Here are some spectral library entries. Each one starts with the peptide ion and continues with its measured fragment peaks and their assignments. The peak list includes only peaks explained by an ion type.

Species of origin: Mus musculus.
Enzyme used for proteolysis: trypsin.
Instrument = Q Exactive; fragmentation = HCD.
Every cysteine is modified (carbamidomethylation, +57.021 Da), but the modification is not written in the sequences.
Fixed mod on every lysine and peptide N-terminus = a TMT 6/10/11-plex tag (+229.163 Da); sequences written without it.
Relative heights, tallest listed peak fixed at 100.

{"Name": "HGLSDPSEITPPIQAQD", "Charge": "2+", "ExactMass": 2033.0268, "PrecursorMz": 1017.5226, "mz": [101.07, 110.07, 134.04, 230.17, 244.09, 245.08, 262.10, 308.20, 328.16, 339.20, 339.23, 367.23, 424.25, 436.26, 443.19, 507.29, 517.76, 526.76, 537.34, 624.37, 635.35, 671.34, 721.38, 739.39, 768.39, 905.47, 1052.52, 1165.60, 1166.61, 1248.64], "rel": [10, 8, 8, 52, 25, 33, 9, 28, 8, 28, 3, 20, 11, 65, 12, 19, 5, 8, 18, 10, 11, 4, 4, 100, 41, 5, 12, 7, 9, 12], "ann": ["imm. Q", "imm. H", "y1", "cleaved tag", "y2-H2O", "y2-NH3", "y2", "internal PPI", "internal QAQ", "internal PIQ", "a1", "b1", "b2", "internal PPIQ", "y4-H2O", "internal PPIQA", "b8-H2O 2+", "b8 2+", "b3", "b4", "internal PPIQAQ", "y6", "b5-H2O", "b5", "y7", "b7-H2O", "b8", "b9", "b9 isotope", "b10-H2O"]}
Assignment confidence: 99%

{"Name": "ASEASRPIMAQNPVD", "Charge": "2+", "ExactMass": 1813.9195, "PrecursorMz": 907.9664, "mz": [112.09, 169.13, 183.15, 197.13, 211.14, 212.10, 230.17, 233.11, 243.11, 273.21, 301.21, 311.17, 330.17, 388.24, 456.24, 489.29, 517.28, 586.82, 588.32, 622.34, 675.35, 686.37, 734.87, 743.39, 791.91, 814.42, 831.45, 841.44, 899.46, 1024.56, 1155.60, 1371.73, 1457.76, 1458.77, 1485.76, 1486.76, 1514.72], "rel": [5, 59, 14, 40, 9, 9, 100, 10, 5, 23, 30, 5, 31, 14, 9, 13, 29, 11, 20, 4, 5, 39, 18, 71, 24, 44, 12, 5, 11, 16, 5, 7, 8, 12, 13, 16, 4], "ann": ["imm. R-NH3", "internal PV-CO", "internal PI-CO", "internal PV", "internal PI", "internal NP", "cleaved tag", "y2", "internal QN", "a1", "b1", "internal NPV", "y3", "b2", "b7-NH3 2+", "a3", "b3", "b9 2+", "b4", "b10 2+", "b5", "b11 2+", "b12-NH3 2+", "b12 2+", "b13 2+", "b6-NH3", "b6", "b14 2+", "p-NH3 2+", "b8-NH3", "b9-NH3", "b11", "a12", "a12 isotope", "b12", "b12 isotope", "y14"]}
Assignment confidence: 99%